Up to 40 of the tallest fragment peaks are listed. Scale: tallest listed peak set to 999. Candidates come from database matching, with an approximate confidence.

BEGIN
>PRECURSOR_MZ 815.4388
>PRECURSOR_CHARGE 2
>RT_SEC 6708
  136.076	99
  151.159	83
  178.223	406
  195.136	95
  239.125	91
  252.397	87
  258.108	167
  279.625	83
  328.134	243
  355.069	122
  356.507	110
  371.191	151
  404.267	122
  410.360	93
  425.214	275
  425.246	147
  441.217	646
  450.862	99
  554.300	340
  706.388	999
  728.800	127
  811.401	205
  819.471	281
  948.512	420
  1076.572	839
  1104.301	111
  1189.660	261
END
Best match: C(+39.99)ALLLQEIPAISYR [moderate]
Observed mass: 1628.863 Da
Interpreted peaks: 136.076 is imm(Y); 258.108 is internal QE; 328.134 is b3+; 371.191 is internal LQE; 425.214 is y3+; 441.217 is b4+; 554.300 is b5+; 706.388 is y6+; 811.401 is b7+; 819.471 is y7+; 948.512 is y8+; 1076.572 is y9+; 1189.660 is y10+

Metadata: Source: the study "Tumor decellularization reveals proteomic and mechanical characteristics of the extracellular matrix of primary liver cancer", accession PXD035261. Organism of origin: Homo sapiens. Protease used: trypsin. Instrument and fragmentation method: Orbitrap Fusion Lumos, HCD.